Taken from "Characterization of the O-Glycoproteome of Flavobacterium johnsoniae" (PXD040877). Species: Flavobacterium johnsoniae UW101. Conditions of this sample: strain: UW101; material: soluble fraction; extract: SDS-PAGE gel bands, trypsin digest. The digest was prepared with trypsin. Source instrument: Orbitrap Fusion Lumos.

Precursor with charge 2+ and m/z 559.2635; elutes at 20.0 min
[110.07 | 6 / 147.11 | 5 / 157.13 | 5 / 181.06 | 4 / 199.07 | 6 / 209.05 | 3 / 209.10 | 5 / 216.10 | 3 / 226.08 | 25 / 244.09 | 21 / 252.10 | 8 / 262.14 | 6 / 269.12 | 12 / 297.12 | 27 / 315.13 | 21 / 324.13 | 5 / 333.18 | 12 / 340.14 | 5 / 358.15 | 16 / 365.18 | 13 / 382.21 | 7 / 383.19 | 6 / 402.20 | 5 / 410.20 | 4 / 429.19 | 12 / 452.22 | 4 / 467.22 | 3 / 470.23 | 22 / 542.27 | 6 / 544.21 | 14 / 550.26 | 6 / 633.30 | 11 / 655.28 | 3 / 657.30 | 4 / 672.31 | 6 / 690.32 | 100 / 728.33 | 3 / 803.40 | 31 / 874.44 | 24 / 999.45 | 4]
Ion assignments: y1+ 147.11; y2+ 262.14; y3+ 333.18; y4+ 470.23; y5+ 633.30; y6+ 690.32; y7+ 803.40; y7++ 402.20; y8+ 874.44; b2+ 244.09; b3+ 315.13; y4-H2O+ 452.22; y6-H2O+ 672.31; b2-H2O+ 226.08; b3-H2O+ 297.12; b4-H2O+ 410.20; b5-H2O+ 467.22; a2+ 216.10; prec-H2O++ 550.26; int(HA) 209.10; int(HAD) 324.13; int(GYH) 358.15; int(GYHA) 429.19; immonium H 110.07
Best hit: ENAIGYHADK
P(correct): 99%
PTMs: none
Error: -6.7 ppm
Protein match: peptide-methionine (R)-S-oxide reductase (Fjoh_2552, A5FGT7)
Measured neutral mass: 1116.512 Da
Stretches of unproven order: E1-N2